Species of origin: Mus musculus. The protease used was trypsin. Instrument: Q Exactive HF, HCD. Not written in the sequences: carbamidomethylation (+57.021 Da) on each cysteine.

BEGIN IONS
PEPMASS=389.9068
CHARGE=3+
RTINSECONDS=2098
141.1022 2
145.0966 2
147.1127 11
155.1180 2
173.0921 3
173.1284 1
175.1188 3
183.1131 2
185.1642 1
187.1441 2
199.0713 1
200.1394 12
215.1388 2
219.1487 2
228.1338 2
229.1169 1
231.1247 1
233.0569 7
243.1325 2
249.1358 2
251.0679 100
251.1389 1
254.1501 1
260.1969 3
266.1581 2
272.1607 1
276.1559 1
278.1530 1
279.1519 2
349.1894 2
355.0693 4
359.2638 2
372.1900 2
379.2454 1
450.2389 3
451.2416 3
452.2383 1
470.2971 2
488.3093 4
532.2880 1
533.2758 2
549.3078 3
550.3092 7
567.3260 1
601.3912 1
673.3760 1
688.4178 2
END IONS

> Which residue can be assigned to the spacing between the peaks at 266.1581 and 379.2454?
Here the gap is 113.0873, a match for leucine or isoleucine (L/I) with its residue mass of 113.0841.

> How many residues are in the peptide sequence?
A total of 10 residues.

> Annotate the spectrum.
147.1127,y1 +K
260.1969,y2 +I
359.2638,y3 +V
488.3093,y4 +E
601.3912,y5 +L
688.4178,y6 +S
266.1581,b2 +KH
379.2454,b3 +I
567.3260,b5 +TS
470.2971,y4-H2O
249.1358,b2-NH3
549.3078,b5-H2O

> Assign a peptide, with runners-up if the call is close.
KHITSLEVIK
Assignment confidence: confident

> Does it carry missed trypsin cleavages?
Missed sites: 1, after K1.

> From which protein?
Platelet factor 4 (Pf4, Q9Z126), residues 57 to 66.

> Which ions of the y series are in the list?
y1, y2, y3, y4, y5 and y6.

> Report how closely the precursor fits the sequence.
Computed m/z 389.9080, giving -3.2 ppm error.